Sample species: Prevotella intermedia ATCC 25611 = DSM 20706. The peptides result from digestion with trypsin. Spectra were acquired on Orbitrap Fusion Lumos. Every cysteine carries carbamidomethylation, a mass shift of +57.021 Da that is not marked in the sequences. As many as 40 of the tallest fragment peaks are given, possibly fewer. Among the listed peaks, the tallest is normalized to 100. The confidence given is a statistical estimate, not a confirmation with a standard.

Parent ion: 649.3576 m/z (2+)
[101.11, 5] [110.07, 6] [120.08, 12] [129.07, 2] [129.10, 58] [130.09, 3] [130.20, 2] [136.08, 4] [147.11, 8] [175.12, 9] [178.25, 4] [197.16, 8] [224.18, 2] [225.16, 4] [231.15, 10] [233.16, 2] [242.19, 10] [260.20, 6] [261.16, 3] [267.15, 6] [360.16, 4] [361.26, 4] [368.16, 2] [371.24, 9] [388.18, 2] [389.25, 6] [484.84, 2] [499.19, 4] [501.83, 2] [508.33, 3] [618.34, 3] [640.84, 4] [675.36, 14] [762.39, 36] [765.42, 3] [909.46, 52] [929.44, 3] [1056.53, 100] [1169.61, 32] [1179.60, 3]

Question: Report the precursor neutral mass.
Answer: The value is 1296.701 Da, the product of (m/z − 1.00728) and 2.

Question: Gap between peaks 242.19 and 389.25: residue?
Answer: Gap: 147.06 | Match: phenylalanine (F) | Residue mass: 147.07

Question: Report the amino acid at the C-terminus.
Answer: Residue: arginine (R).

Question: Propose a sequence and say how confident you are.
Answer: KLFFSGMNVVR [0.99]

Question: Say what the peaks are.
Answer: a1 = 101.11, immonium F = 120.08, y1 = 175.12, b2-H2O = 224.18, b2-NH3 = 225.16, int(LF-CO) = 233.16, b2 = 242.19, int(LF) = 261.16, a3 = 361.26, b3-H2O = 371.24, b3 = 389.25, y5 = 618.34, precursor-NH3++ = 640.84, y6 = 675.36, y7 = 762.39, y8 = 909.46, y9 = 1056.53, y10 = 1169.61

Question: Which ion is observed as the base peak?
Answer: The peak at m/z 1056.53 is y9: the last 9 residues (FFSGMNVVR), charge 1+.

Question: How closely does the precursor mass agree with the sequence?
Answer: Calculation gives m/z 649.3579, hence an error of -0.5 ppm.

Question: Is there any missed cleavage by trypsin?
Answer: The enzyme failed to cut after K1, giving a count of 1.